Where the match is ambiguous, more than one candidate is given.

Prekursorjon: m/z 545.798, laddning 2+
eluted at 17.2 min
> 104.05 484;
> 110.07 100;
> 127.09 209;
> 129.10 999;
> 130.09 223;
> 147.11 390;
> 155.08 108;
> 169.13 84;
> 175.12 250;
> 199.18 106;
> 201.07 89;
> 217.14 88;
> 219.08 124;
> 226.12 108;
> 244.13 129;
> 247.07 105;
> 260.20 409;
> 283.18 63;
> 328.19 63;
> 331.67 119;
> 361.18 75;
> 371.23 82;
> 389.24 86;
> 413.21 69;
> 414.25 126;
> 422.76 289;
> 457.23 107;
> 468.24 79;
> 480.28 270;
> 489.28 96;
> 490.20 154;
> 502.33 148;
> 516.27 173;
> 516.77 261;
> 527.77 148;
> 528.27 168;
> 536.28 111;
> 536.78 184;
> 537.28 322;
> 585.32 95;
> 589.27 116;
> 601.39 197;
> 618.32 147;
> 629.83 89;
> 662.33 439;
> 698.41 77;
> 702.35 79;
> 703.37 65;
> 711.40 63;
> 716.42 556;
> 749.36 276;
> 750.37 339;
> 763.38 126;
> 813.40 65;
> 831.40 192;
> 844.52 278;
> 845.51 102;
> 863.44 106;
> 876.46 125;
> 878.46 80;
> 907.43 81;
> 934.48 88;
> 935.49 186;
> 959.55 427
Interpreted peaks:
147.11: y(1)
260.20: y(2)
389.24: y(3)
502.33: y(4)
601.39: y(5)
716.42: y(6)
844.52: y(7)
422.76: y(7)^2
959.55: y(8)
480.28: y(8)^2
247.07: b(2)
490.20: b(4)
589.27: b(5)
702.35: b(6)
831.40: b(7)
129.10: y(1)-H2O
130.09: y(1)-NH3
371.23: y(3)-H2O
698.41: y(6)-H2O
414.25: y(7)-NH3^2
219.08: a(2)
244.13: internal DK
328.19: internal DVL
457.23: internal DVLE
104.05: imm(M)
Best hit: MDKDVLELK - confident, 99%
PTMs: none
Calculated mass: 1089.5740 Da
Cleavages seen: 8 of 8
Source protein: 1-deoxy-D-xylulose-5-phosphate synthase (DEACI_0331, A0A8S0WKY8)
Position in protein: 1-9
Species: Acididesulfobacillus acetoxydans
Measured neutral mass: 1089.581 Da

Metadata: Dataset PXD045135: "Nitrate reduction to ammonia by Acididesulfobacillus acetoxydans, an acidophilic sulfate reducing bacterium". Derived from Acididesulfobacillus acetoxydans. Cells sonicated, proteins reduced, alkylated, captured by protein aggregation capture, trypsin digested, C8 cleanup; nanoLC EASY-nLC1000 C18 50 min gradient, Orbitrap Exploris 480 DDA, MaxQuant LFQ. Recorded for this sample: strain: DSM 29876; material: cells; medium: anoxic basal medium with glycerol and yeast extract; time: mid-exponential phase; treatment: nitrate as electron acceptor (20 mM nitrate). Protease: trypsin. Measured on Orbitrap Exploris 480 (HCD).